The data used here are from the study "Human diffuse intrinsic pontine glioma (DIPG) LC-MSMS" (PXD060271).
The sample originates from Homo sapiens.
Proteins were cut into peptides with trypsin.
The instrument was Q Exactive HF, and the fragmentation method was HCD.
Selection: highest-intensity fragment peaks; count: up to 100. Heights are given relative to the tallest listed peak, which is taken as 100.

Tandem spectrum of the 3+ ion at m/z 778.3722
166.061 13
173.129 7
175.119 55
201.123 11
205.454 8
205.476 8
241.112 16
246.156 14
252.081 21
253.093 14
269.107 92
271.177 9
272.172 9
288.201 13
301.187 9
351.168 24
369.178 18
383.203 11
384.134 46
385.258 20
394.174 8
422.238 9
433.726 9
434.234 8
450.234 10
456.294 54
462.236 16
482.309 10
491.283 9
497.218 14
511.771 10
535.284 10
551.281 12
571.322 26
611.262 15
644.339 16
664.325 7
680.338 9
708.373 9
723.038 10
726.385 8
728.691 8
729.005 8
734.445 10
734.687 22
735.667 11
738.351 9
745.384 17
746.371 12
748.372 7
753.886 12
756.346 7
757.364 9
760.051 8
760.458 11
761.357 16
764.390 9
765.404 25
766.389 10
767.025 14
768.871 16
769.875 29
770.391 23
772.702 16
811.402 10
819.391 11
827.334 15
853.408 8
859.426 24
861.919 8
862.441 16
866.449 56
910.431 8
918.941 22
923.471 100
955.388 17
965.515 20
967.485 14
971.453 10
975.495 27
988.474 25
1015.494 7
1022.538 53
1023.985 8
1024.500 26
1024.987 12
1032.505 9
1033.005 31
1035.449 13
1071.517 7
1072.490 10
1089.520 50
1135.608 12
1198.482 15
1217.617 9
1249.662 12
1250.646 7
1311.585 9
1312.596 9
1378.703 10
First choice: MHDLNTDQENLVGTH[Carbamidomethyl]DAPIR
Confidence: very likely, 90%
PTMs: carbamidomethylation on H15; Molecular formula: C96H153N31O35S; Precursor mass error: +3.5 ppm; Matched intensity: 57%; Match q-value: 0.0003; Protein: Mitotic checkpoint protein BUB3 (BUB3, O43684); Residues: 81-100; Species: Homo sapiens; Order not shown by the fragments: none
Peak assignments: y1 175.119 | a2 241.112 | int. HD 253.093 | b2 269.107 | y2-NH3 271.177 | y2 288.201 | y6++ 383.203 | b3 384.134 | y3 385.258 | y7++ 433.726 | y4 456.294 | y8++ 462.236 | b4 497.218 | y9++ 511.771 | y5 571.322 | b5 611.262 | y19+++ 734.687 | y13-NH3++ 745.384 | y6-NH3 748.372 | y13++ 753.886 | y6 765.404 | precursor-NH3+++ 772.702 | y14++ 811.402 | b7 827.334 | y15-NH3++ 853.408 | y15++ 861.919 | y7 866.449 | y16-NH3++ 910.431 | y16++ 918.941 | y8 923.471 | b8 955.388 | y17++ 975.495 | y9 1022.538 | y18-H2O++ 1023.985 | y18-NH3++ 1024.500 | y18++ 1033.005 | y10 1135.608 | b10 1198.482 | y11 1249.662 | b11 1311.585 | b11 13C 1312.596 | y12 1378.703